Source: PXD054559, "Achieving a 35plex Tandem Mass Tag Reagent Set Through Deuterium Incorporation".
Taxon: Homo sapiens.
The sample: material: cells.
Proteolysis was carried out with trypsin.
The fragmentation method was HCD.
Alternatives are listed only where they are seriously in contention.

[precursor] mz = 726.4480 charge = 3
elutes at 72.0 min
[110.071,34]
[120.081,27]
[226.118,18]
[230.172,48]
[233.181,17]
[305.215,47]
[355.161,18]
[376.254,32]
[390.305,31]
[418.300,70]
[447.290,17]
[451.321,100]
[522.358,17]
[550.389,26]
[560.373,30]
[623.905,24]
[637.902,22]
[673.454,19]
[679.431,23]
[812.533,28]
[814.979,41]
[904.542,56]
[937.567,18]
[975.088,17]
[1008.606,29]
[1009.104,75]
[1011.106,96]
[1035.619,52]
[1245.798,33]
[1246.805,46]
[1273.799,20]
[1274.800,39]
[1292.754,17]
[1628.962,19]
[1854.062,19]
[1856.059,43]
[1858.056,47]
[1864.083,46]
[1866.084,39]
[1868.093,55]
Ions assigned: y1 at 451.321 | y2 at 550.389 | y3 at 679.431 | y5 at 904.542 | b1 at 376.254 | b2 at 447.290 | b3 at 560.373 | b4 at 673.454 | b9 at 1273.799 | b5-NH3 at 812.533 | a9 at 1245.798 | internal PQE at 355.161 | Imm-F at 120.081 | intact tag at 305.215 | a9+i at 1246.805
Proposed sequence: [+304.2071]-AALLRPSFIPQEVK[+304.2071] (99%)
PTMs: a TMTpro tag on the N-terminus and a TMTpro tag on K14 | Molecular formula: C89[13C]14H171N21[15N]4O25 | Calculated mass: 2176.3229 Da | Precursor mass error: -0.3 ppm | Backbone bonds with an ion: 8 of 13 | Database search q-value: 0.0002 | Protein: Ataxin-1-like (ATXN1L, P0C7T5) | Protein's organism: Homo sapiens | Precursor neutral mass: 2176.322 Da | Residues whose order the peaks leave open: R5-I9, P10-Q11